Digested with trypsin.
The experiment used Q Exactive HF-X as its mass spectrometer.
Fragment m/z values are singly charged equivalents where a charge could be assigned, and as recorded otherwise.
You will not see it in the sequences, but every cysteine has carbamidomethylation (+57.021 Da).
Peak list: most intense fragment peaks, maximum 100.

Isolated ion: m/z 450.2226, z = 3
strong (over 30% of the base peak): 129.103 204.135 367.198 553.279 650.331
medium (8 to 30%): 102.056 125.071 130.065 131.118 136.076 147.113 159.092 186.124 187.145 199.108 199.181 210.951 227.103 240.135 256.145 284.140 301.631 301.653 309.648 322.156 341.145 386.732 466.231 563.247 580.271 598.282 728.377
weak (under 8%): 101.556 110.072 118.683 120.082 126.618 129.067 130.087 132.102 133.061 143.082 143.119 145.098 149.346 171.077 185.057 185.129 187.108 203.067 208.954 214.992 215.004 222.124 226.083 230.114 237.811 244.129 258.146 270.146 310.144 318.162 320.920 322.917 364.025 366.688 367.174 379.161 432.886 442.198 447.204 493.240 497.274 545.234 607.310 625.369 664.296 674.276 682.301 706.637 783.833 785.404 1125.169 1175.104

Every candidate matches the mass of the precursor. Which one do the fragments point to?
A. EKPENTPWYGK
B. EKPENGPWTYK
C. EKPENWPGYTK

A. Matched b and y fragment ions: 7 for A, 3 for B and 3 for C.

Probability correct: 0.99
Peak identities:
a1	102.056
y1-H2O	129.103
y1-NH3	130.087
Y immonium	136.076
y1	147.113
W immonium	159.092
y2-H2O	186.124
y2-NH3	187.108
internal-TP	199.108
y2	204.135
internal-PE	227.103
b2-H2O	240.135
internal-PW-CO	256.145
b2	258.146
internal-PW	284.140
internal-PEN	341.145
y3	367.198
internal-PWY	447.204
b4-H2O	466.231
y4	553.279
b5-H2O	580.271
b5	598.282
y5	650.331
b6-NH3	682.301